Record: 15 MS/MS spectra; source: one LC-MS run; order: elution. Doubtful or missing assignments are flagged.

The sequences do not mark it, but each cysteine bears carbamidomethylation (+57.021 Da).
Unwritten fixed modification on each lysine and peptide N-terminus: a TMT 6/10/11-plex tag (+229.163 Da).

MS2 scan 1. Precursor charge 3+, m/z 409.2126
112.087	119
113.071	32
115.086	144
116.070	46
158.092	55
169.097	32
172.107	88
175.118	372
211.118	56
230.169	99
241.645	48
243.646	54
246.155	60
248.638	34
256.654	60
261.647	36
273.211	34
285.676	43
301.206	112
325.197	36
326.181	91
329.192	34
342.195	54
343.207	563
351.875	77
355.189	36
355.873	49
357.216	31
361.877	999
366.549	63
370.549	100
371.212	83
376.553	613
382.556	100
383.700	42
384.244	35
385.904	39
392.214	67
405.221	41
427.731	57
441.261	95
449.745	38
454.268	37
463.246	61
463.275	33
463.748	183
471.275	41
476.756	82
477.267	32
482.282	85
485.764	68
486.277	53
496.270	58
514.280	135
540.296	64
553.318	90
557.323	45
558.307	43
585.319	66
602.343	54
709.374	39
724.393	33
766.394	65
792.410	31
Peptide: AT[+79.9663]SSARPAR (about even, 55%) / ATS[+79.9663]SARPAR (less likely, 35%) / ATSS[+79.9663]ARPAR (less likely, 5%)
Same sequence; the site is what is uncertain.
Ions assigned (best match): 175.118 y1, 246.155 y2, 343.207 y3, 172.107 y3^2+, 285.676 y5^2+, 329.192 y6^2+, 301.206 b1, 158.092 y1-NH3, 325.197 y3-H2O, 326.181 y3-NH3, 482.282 y4-NH3, 241.645 y4-NH3^2+, 553.318 y5-NH3, 384.244 b2-H3PO4, 471.275 b3-H3PO4, 558.307 b4-H3PO4, 477.267 b8-H3PO4^2+, 273.211 a1, 376.553 prec-H3PO4^3+, 112.087 R-NH3 immonium, 230.169 intact tag

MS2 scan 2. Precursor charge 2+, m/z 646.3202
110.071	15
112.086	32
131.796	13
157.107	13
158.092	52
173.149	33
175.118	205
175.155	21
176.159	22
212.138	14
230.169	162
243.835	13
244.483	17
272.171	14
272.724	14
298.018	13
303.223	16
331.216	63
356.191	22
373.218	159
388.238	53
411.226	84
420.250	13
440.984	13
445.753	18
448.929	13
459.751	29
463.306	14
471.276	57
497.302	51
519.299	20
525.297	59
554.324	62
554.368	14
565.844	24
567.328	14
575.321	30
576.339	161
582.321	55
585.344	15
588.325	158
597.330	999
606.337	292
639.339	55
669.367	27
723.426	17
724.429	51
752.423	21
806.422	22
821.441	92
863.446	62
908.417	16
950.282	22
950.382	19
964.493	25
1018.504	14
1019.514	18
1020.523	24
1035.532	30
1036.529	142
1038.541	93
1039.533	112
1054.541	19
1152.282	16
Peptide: TGHGGLS[+79.9663]PTR (almost certain, 99%)
Elemental formula: C48[13C]4H88N16[15N]O19P | Monoisotopic mass: 1290.6285 Da | Order taken from the database: P8-T9
Ions assigned: 175.118 y1, 373.218 y3, 331.216 b1, 388.238 b2, 525.297 b3, 582.321 b4, 639.339 b5, 752.423 b6, 157.107 y1-H2O, 158.092 y1-NH3, 356.191 y3-NH3, 669.367 y7-H3PO4, 806.422 y8-H3PO4, 863.446 y9-H3PO4, 821.441 b7-H3PO4, 411.226 b7-H3PO4^2+, 459.751 b8-H3PO4^2+, 303.223 a1, 497.302 a3, 554.324 a4, 724.429 a6, 597.330 prec-H3PO4^2+, 110.071 H immonium, 112.086 R-NH3 immonium, 230.169 intact tag

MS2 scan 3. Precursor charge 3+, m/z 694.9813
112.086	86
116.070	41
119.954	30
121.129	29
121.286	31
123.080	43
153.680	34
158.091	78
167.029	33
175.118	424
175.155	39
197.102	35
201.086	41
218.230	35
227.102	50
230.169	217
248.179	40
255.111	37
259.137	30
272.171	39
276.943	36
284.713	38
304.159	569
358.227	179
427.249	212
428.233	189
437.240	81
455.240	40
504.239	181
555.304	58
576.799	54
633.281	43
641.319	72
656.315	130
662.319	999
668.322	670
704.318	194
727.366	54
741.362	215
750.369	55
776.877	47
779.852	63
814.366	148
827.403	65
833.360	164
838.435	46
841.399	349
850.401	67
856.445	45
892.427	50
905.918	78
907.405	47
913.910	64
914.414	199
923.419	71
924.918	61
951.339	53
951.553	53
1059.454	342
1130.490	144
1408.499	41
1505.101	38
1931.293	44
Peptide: QS[+79.9663]QSGRAPEEAEAEER (highly likely, 95%)
Elemental formula: C77[13C]4H133N25[15N]O36P | Monoisotopic mass: 2081.9218 Da | Order taken from the database: Q3-R6, P8-E9, A13-E14
Ions assigned: 175.118 y1, 304.159 y2, 504.239 y4, 633.281 y5, 704.318 y6, 833.360 y7, 1059.454 y9, 1130.490 y10, 779.852 y14^2+, 358.227 b1, 158.091 y1-NH3, 814.366 y15-H3PO4^2+, 427.249 b2-H3PO4, 555.304 b3-H3PO4, 428.233 b6-H3PO4^2+, 576.799 b9-H3PO4^2+, 641.319 b10-H3PO4^2+, 741.362 b12-H3PO4^2+, 776.877 b13-H3PO4^2+, 841.399 b14-H3PO4^2+, 905.918 b15-H3PO4^2+, 662.319 prec-H3PO4^3+, 201.086 internal EA, 227.102 internal PE, 112.086 R-NH3 immonium, 230.169 intact tag

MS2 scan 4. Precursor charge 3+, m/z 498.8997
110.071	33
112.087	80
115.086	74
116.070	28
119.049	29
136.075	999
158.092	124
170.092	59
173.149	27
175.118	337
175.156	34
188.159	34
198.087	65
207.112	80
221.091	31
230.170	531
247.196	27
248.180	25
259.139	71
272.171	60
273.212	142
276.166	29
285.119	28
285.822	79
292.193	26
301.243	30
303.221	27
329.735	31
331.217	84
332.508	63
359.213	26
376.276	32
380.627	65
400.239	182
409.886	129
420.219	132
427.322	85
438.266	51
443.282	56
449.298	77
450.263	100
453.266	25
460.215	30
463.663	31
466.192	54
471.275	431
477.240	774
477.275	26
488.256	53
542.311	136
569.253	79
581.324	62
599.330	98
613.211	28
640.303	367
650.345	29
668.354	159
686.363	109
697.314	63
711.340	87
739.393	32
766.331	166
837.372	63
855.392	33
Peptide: TS[+79.9663]AAGSAYGGSTR (almost certain, 98%)
Elemental formula: C55[13C]4H97N17[15N]O25P | Monoisotopic mass: 1493.6714 Da | Order taken from the database: S2-A3, A4-G5, A7-Y8, G10-S11
Ions assigned: 175.118 y1, 276.166 y2, 420.219 y4, 477.240 y5, 711.340 y7, 331.217 b1, 569.253 b3, 697.314 b5, 158.092 y1-NH3, 259.139 y2-NH3, 460.215 y5-NH3, 400.239 b2-H3PO4, 471.275 b3-H3PO4, 542.311 b4-H3PO4, 599.330 b5-H3PO4, 686.363 b6-H3PO4, 766.331 b6-H2O, 837.372 b7-H2O, 303.221 a1, 221.091 internal YG, 112.087 R-NH3 immonium, 136.075 Y immonium, 230.170 intact tag

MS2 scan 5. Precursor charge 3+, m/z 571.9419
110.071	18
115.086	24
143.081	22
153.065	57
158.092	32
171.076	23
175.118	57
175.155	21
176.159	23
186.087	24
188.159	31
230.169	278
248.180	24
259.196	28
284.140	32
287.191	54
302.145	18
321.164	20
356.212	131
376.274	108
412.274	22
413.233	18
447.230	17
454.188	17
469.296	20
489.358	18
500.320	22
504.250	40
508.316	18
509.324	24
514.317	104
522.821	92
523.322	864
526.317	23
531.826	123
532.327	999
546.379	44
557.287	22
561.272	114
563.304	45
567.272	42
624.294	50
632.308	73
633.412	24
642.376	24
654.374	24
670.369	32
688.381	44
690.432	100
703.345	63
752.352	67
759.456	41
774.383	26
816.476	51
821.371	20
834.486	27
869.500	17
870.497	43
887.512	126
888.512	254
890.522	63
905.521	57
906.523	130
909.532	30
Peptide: S[+79.9663]LGGQSTAAAGGGASGR (highly likely, 90%)
Elemental formula: C62[13C]4H114N22[15N]O28P | Monoisotopic mass: 1712.8046 Da | Order taken from the database: S1-G3, S6-T7, G13-G16
Ions assigned: 175.118 y1, 447.230 y5, 504.250 y6, 561.272 y7, 632.308 y8, 703.345 y9, 774.383 y10, 567.272 b3, 624.294 b4, 752.352 b5, 158.092 y1-NH3, 302.145 y3-NH3, 412.274 b2-H3PO4, 469.296 b3-H3PO4, 526.317 b4-H3PO4, 654.374 b5-H3PO4, 821.371 b6-H2O, 230.169 intact tag

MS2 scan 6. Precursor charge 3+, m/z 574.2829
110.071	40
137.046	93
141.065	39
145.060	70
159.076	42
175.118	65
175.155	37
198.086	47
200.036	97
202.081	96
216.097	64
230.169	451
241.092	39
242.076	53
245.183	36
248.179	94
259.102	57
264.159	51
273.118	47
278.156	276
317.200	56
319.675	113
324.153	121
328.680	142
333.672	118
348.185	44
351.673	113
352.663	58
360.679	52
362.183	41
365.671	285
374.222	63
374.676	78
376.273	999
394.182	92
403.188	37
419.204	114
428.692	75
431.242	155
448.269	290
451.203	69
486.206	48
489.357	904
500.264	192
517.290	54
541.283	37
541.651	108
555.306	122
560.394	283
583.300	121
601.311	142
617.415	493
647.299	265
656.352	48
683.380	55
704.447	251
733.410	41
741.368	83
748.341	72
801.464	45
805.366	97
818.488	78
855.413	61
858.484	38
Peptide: SGGS[+79.9663]M[+15.9949]TGNSGALK (almost certain, 98%)
Elemental formula: C61[13C]8H120N17[15N]2O27PS | Monoisotopic mass: 1719.8268 Da | Order taken from the database: S4-G7
Ions assigned: 376.273 y1, 489.357 y2, 245.183 y2^2+, 560.394 y3, 617.415 y4, 704.447 y5, 818.488 y6, 317.200 b1, 374.222 b2, 431.242 b3, 801.464 y6-NH3, 858.484 y7-NH3, 500.264 b4-H3PO4, 647.299 b5-H3PO4, 748.341 b6-H3PO4, 805.366 b7-H3PO4, 141.065 internal TG-H2O, 145.060 internal SG, 159.076 internal TG, 198.086 internal SGA-H2O, 202.081 internal NS, 216.097 internal SGA, 241.092 internal GNS-H2O, 259.102 internal GNS, 273.118 internal TGN, 230.169 intact tag

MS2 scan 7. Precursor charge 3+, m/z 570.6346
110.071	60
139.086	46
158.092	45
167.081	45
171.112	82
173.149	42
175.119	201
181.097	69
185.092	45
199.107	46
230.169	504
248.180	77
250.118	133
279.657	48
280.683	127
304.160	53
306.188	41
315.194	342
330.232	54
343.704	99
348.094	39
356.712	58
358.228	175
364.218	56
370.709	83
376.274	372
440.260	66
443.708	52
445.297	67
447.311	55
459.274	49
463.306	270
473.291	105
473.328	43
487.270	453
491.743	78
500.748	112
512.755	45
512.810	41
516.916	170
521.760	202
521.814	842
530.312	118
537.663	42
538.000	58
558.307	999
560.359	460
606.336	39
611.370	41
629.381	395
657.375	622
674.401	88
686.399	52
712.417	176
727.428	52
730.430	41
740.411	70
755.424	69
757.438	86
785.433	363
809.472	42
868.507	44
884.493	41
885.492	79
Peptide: QEAVQPTS[+79.9663]PSK (almost certain, 99%)
Elemental formula: C65[13C]8H123N16[15N]2O26P | Monoisotopic mass: 1708.8803 Da | Order taken from the database: P6-S8
Ions assigned: 376.274 y1, 463.306 y2, 560.359 y3, 280.683 y3^2+, 358.228 b1, 487.270 b2, 558.307 b3, 657.375 b4, 785.433 b5, 445.297 y2-H2O, 629.381 y4-H3PO4, 315.194 y4-H3PO4^2+, 730.430 y5-H3PO4, 330.232 a1, 459.274 a2, 530.312 a3, 757.438 a5, 167.081 internal PS-H2O, 171.112 internal AV, 181.097 internal PT-H2O, 185.092 internal PS, 199.107 internal PT, 230.169 intact tag

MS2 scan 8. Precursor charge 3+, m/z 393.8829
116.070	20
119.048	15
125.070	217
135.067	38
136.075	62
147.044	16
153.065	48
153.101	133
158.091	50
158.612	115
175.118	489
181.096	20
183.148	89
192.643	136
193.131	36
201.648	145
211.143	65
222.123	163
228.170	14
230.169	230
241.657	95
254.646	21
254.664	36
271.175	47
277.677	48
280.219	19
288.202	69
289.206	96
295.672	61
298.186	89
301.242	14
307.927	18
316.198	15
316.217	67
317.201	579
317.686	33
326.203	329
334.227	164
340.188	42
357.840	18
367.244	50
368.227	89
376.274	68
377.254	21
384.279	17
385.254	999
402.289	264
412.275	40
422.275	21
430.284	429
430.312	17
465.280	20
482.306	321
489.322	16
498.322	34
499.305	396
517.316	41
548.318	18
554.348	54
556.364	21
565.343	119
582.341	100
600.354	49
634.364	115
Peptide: SIST[+79.9663]PPLR (almost certain, 98%)
Elemental formula: C46[13C]4H88N12[15N]O17P | Monoisotopic mass: 1178.6263 Da | Order taken from the database: none
Ions assigned: 175.118 y1, 288.202 y2, 385.254 y3, 193.131 y3^2+, 482.306 y4, 241.657 y4^2+, 317.201 b1, 430.284 b2, 517.316 b3, 158.091 y1-NH3, 271.175 y2-NH3, 367.244 y3-H2O, 368.227 y3-NH3, 465.280 y4-NH3, 565.343 y5-H3PO4, 412.275 b2-H2O, 499.305 b3-H2O, 600.354 b4-H3PO4, 289.206 a1, 402.289 a2, 489.322 a3, 183.148 internal PL-CO, 211.143 internal PL, 230.169 intact tag

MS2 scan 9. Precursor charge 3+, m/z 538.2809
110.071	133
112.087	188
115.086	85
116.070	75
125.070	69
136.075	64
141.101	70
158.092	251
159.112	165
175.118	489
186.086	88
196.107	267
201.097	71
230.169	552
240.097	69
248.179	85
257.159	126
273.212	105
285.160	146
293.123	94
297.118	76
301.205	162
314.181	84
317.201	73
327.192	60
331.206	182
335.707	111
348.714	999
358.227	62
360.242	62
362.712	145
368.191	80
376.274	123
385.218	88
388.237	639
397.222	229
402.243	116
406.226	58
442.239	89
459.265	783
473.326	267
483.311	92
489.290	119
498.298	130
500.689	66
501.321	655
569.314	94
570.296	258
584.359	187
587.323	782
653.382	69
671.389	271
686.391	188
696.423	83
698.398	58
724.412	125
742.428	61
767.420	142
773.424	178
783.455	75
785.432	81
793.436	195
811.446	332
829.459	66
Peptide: ASLTS[+79.9663]ASVQGAGVR (about even, 55%) / ASLT[+79.9663]SASVQGAGVR (about even, 40%)
Same sequence; the site is what is uncertain.
Ions assigned (best match): 175.118 y1, 331.206 y3, 402.243 y4, 459.265 y5, 587.323 y6, 686.391 y7, 773.424 y8, 301.205 b1, 388.237 b2, 501.321 b3, 158.092 y1-NH3, 257.159 y2-NH3, 314.181 y3-NH3, 385.218 y4-NH3, 442.239 y5-NH3, 570.296 y6-NH3, 483.311 b3-H2O, 584.359 b4-H2O, 671.389 b5-H3PO4, 742.428 b6-H3PO4, 829.459 b7-H3PO4, 273.212 a1, 360.242 a2, 473.326 a3, 186.086 internal QG, 112.087 R-NH3 immonium, 230.169 intact tag

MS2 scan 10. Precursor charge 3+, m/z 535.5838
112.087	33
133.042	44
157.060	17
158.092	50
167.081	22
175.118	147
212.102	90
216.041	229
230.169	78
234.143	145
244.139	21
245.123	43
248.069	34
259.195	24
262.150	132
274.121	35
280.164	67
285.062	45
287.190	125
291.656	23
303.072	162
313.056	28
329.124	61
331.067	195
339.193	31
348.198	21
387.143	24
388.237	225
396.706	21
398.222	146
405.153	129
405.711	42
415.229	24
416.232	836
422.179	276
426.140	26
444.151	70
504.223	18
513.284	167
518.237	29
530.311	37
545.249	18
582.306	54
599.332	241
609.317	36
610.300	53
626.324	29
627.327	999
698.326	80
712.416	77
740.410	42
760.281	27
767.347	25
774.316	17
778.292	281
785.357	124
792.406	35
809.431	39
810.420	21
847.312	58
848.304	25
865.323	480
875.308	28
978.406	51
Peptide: GEPNISY[+79.9663]ICSR (highly likely, 95%)
Elemental formula: C62[13C]4H107N17[15N]O24PS | Monoisotopic mass: 1603.7268 Da | Order taken from the database: Y7-I8
Ions assigned: 175.118 y1, 262.150 y2, 422.179 y3, 778.292 y5, 865.323 y6, 978.406 y7, 287.190 b1, 416.232 b2, 513.284 b3, 627.327 b4, 740.410 b5, 158.092 y1-NH3, 244.139 y2-H2O, 245.123 y2-NH3, 405.153 y3-NH3, 518.237 y4-NH3, 760.281 y5-H2O, 847.312 y6-H2O, 848.304 y6-NH3, 398.222 b2-H2O, 609.317 b4-H2O, 610.300 b4-NH3, 809.431 b6-H2O, 810.420 b6-NH3, 259.195 a1, 388.237 a2, 599.332 a4, 712.416 a5, 212.102 internal PN, 248.069 internal CS, 274.121 internal IC, 303.072 internal SY[+79.9663]-CO, 313.056 internal SY[+79.9663]-H2O, 331.067 internal SY[+79.9663], 426.140 internal ISY[+79.9663]-H2O, 444.151 internal ISY[+79.9663], 112.087 R-NH3 immonium, 133.042 C(cam) immonium, 216.041 Y(ph) immonium, 230.169 intact tag

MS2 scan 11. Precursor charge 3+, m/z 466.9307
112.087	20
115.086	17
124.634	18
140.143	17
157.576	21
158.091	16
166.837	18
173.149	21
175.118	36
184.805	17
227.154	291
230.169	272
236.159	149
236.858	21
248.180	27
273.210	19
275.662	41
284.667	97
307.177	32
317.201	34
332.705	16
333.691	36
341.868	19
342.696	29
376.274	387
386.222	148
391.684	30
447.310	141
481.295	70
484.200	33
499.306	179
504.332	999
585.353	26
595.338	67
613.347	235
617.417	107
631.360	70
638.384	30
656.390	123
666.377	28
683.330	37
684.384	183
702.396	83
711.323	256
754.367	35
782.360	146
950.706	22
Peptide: SS[+79.9663]LNALGAK (almost certain, 98%)
Elemental formula: C52[13C]8H106N13[15N]2O20P | Monoisotopic mass: 1397.7685 Da | Order taken from the database: L3-N4
Ions assigned: 376.274 y1, 447.310 y2, 504.332 y3, 617.417 y4, 317.201 b1, 484.200 b2, 711.323 b4, 782.360 b5, 386.222 b2-H3PO4, 499.306 b3-H3PO4, 613.347 b4-H3PO4, 684.384 b5-H3PO4, 683.330 a4, 754.367 a5, 230.169 intact tag

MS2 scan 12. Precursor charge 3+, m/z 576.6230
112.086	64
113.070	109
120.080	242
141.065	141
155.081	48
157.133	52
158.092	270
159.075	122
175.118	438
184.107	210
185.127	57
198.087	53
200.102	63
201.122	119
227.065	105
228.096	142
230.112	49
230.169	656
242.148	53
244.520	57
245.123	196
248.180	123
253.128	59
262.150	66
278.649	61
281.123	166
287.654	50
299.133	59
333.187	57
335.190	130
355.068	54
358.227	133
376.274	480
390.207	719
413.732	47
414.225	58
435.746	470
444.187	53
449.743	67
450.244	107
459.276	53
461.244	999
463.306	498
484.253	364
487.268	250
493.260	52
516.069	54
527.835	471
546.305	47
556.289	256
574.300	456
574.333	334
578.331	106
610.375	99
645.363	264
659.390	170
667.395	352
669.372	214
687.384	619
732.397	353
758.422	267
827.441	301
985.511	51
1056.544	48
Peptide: QESLAS[+79.9663]ASALAGASR (almost certain, 99%)
Elemental formula: C65[13C]4H120N20[15N]O28P | Monoisotopic mass: 1726.8454 Da | Order taken from the database: S6-A7
Ions assigned: 175.118 y1, 262.150 y2, 333.187 y3, 390.207 y4, 461.244 y5, 574.333 y6, 645.363 y7, 732.397 y8, 358.227 b1, 487.268 b2, 574.300 b3, 687.384 b4, 758.422 b5, 158.092 y1-NH3, 245.123 y2-NH3, 556.289 b3-H2O, 669.372 b4-H2O, 827.441 b6-H3PO4, 985.511 b8-H3PO4, 1056.544 b9-H3PO4, 459.276 a2, 546.305 a3, 659.390 a4, 141.065 internal AS-H2O, 157.133 internal LA-CO, 159.075 internal AS, 185.127 internal LA, 200.102 internal AGA, 201.122 internal SL, 230.112 internal ASA, 242.148 internal LAG, 112.086 R-NH3 immonium, 230.169 intact tag

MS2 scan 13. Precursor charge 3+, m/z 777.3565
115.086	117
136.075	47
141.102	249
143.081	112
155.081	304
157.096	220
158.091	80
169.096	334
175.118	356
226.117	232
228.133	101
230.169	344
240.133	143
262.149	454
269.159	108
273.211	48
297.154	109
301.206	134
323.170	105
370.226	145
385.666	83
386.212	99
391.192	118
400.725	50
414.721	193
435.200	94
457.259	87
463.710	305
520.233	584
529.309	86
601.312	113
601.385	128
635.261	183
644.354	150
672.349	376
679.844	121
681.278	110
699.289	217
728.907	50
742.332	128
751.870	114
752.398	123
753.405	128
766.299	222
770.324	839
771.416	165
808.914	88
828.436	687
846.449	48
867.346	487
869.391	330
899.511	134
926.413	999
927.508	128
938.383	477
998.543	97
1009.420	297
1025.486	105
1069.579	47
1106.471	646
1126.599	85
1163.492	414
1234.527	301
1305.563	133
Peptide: AS[+79.9663]SSGAVGVAAGPAATMDEESR (more likely than not, 70%) / ASS[+79.9663]SGAVGVAAGPAATMDEESR (less likely, 25%)
Same sequence; the site is what is uncertain.
Ions assigned (best match): 175.118 y1, 262.149 y2, 391.192 y3, 520.233 y4, 635.261 y5, 766.299 y6, 867.346 y7, 938.383 y8, 1009.420 y9, 1106.471 y10, 1163.492 y11, 1234.527 y12, 1305.563 y13, 301.206 b1, 699.289 b5, 770.324 b6, 869.391 b7, 926.413 b8, 1025.486 b9, 158.091 y1-NH3, 370.226 b2-H3PO4, 457.259 b3-H3PO4, 601.312 b5-H3PO4, 681.278 b5-H2O, 672.349 b6-H3PO4, 771.416 b7-H3PO4, 828.436 b8-H3PO4, 927.508 b9-H3PO4, 998.543 b10-H3PO4, 1069.579 b11-H3PO4, 1126.599 b12-H3PO4, 273.211 a1, 742.332 a6, 115.086 internal AA-CO, 141.102 internal PA-CO, 143.081 internal AA, 155.081 internal GP, 157.096 internal VG, 169.096 internal PA, 226.117 internal AGP, 228.133 internal GAV, 240.133 internal PAA, 297.154 internal AAGP, 230.169 intact tag

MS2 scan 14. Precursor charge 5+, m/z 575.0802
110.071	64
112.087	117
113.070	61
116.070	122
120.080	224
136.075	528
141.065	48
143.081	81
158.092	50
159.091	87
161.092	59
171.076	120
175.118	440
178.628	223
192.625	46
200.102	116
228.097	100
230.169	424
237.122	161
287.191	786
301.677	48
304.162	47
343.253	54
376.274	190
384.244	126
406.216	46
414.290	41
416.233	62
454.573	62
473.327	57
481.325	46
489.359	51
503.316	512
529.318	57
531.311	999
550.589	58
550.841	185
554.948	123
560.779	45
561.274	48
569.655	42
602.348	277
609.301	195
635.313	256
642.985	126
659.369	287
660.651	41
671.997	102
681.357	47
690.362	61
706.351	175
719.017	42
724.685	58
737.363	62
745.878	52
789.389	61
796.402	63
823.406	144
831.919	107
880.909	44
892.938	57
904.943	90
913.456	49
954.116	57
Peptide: GPFAGTSTYATEYRPRT[+79.9663]APAYER (highly likely, 90%) / GPFAGTSTYAT[+79.9663]EYRPRTAPAYER (less likely, 5%)
Same sequence; the site is what is uncertain.
Elemental formula: C122[13C]4H189N33[15N]O41P | Monoisotopic mass: 2870.3592 Da | Order taken from the database: T6-Y9, A10-T17, P19-Y21
Ions assigned (best match): 175.118 y1, 304.162 y2, 635.313 y5, 706.351 y6, 880.909 y14^2+, 287.191 b1, 384.244 b2, 531.311 b3, 602.348 b4, 659.369 b5, 158.092 y1-NH3, 789.389 y7-H3PO4, 681.357 y11-H3PO4^2+, 745.878 y12-H3PO4^2+, 796.402 y13-H3PO4^2+, 831.919 y14-H3PO4^2+, 913.456 y15-H3PO4^2+, 503.316 a3, 112.087 R-NH3 immonium, 120.080 F immonium, 136.075 Y immonium, 230.169 intact tag

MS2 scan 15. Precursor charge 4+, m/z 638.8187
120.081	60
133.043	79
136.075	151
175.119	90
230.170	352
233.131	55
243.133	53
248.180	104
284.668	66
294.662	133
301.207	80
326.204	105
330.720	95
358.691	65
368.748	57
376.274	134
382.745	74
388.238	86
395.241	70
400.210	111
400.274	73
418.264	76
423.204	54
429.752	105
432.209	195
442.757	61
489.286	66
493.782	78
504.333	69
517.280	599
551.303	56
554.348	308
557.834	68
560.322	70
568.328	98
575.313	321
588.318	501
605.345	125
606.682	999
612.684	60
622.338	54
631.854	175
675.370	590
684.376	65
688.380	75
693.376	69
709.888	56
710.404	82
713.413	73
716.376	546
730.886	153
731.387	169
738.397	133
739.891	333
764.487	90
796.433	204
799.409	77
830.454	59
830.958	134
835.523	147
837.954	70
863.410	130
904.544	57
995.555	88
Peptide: ASEAQM[+15.9949]LESLYQS[+79.9663]ERQK (almost certain, 99%)
Elemental formula: C99[13C]8H177N26[15N]2O39PS | Monoisotopic mass: 2551.2395 Da | Order taken from the database: L7-S13
Ions assigned: 376.274 y1, 504.333 y2, 330.720 y3^2+, 395.241 y4^2+, 301.207 b1, 388.238 b2, 517.280 b3, 588.318 b4, 716.376 b5, 863.410 b6, 429.752 y5-H3PO4^2+, 493.782 y6-H3PO4^2+, 575.313 y7-H3PO4^2+, 631.854 y8-H3PO4^2+, 675.370 y9-H3PO4^2+, 739.891 y10-H3PO4^2+, 796.433 y11-H3PO4^2+, 799.409 b6-CH4SO, 489.286 a3, 560.322 a4, 688.380 a5, 243.133 internal LE, 136.075 Y immonium, 230.170 intact tag

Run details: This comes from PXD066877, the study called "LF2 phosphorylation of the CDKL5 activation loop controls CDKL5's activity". The material is from Chlamydomonas reinhardtii. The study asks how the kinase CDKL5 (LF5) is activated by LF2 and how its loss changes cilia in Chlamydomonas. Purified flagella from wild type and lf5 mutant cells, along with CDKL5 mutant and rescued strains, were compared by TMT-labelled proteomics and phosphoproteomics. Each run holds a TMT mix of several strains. Sample conditions: method: TMT 6-plex, Q Exactive Plus. Digestion of the proteins employed trypsin. The data were collected using HCD fragmentation.